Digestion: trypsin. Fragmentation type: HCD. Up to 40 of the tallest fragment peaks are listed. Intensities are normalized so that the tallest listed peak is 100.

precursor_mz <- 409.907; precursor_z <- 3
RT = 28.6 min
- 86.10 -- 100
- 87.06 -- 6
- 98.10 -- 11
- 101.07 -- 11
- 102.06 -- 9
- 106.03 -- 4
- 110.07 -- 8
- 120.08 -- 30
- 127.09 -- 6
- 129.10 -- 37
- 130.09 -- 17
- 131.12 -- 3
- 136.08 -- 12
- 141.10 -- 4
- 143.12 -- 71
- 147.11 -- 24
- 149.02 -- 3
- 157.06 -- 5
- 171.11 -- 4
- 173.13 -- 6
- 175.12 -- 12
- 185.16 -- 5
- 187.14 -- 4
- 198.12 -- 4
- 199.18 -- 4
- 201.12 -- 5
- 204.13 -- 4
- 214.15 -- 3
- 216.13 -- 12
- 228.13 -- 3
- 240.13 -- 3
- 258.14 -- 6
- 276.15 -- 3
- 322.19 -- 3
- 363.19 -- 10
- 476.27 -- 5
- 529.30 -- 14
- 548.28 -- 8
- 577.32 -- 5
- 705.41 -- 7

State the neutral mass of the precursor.
M = (m/z − 1.00728) × 3 = 1226.699 Da.

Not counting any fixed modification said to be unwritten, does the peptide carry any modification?
Yes. To be listed: carbamidomethylation on the N-terminus.

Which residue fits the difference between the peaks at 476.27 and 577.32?
A residue mass of 101.05, that of threonine (T), matches the observed gap of 101.05.

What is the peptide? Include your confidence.
(+57.02)-LNRPLTLSEK [85%]

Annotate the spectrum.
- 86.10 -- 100 [imm(L/I)]
- 87.06 -- 6 [imm(N)]
- 98.10 -- 11 [n/a]
- 101.07 -- 11 [n/a]
- 102.06 -- 9 [imm(E)]
- 106.03 -- 4 [n/a]
- 110.07 -- 8 [n/a]
- 120.08 -- 30 [n/a]
- 127.09 -- 6 [n/a]
- 129.10 -- 37 [y1-H2O]
- 130.09 -- 17 [y1-NH3]
- 131.12 -- 3 [n/a]
- 136.08 -- 12 [n/a]
- 141.10 -- 4 [n/a]
- 143.12 -- 71 [a1]
- 147.11 -- 24 [y1]
- 149.02 -- 3 [n/a]
- 157.06 -- 5 [n/a]
- 171.11 -- 4 [b1]
- 173.13 -- 6 [int LS-CO]
- 175.12 -- 12 [n/a]
- 185.16 -- 5 [n/a]
- 187.14 -- 4 [n/a]
- 198.12 -- 4 [n/a]
- 199.18 -- 4 [n/a]
- 201.12 -- 5 [int LS]
- 204.13 -- 4 [n/a]
- 214.15 -- 3 [n/a]
- 216.13 -- 12 [n/a]
- 228.13 -- 3 [n/a]
- 240.13 -- 3 [n/a]
- 258.14 -- 6 [y2-H2O]
- 276.15 -- 3 [y2]
- 322.19 -- 3 [n/a]
- 363.19 -- 10 [y3]
- 476.27 -- 5 [y4]
- 529.30 -- 14 [y9++]
- 548.28 -- 8 [n/a]
- 577.32 -- 5 [y5]
- 705.41 -- 7 [n/a]

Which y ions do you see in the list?
y1, y2, y3, y4, y5 and y9.